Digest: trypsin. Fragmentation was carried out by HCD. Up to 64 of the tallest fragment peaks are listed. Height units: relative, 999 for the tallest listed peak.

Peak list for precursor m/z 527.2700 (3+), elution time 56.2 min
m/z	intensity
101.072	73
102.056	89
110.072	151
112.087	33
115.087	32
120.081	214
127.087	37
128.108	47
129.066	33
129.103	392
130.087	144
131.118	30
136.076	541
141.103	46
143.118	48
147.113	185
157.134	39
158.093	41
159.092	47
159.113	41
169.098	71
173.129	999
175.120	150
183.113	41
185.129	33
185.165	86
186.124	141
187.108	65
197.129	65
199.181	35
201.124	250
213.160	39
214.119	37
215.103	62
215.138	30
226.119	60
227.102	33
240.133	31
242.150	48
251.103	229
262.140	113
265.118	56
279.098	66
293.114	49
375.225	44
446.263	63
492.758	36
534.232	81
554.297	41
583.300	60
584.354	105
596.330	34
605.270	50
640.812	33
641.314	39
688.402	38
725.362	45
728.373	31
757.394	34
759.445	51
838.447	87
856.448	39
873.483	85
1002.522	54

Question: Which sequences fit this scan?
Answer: SLVDYENANKALDK
How sure: confident, 99%
Other possibilities: none in contention

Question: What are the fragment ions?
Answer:
173.129  a2
136.076  imm Y
129.103  y1-H2O
201.124  b2
251.103  int(DY-CO)
147.113  y1
130.087  y1-NH3
262.140  y2
102.056  imm E
185.165  int(LV-CO)
873.483  y8
279.098  int(DY)
187.108  int(VD-CO)
446.263  y4
215.103  int(VD)
583.300  y10 2+
265.118  int(YE-CO)
1002.522  y9
759.445  y7
293.114  int(YE)
375.225  y3
183.113  b2-H2O
213.160  int(LV)
856.448  y8-NH3
157.134  int(AL-CO)
641.314  y11 2+ iso1
688.402  y6
492.758  y9-H2O 2+
640.812  y11 2+
185.129  int(AL)

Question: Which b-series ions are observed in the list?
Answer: b2.

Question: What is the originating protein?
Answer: Sorting nexin-6 (SNX6, Q9UNH7), residues 316 to 329.

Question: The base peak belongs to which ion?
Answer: The peak at m/z 173.129 is the ion a2, which here means the first 2 residues (SL), charge 1+, minus CO.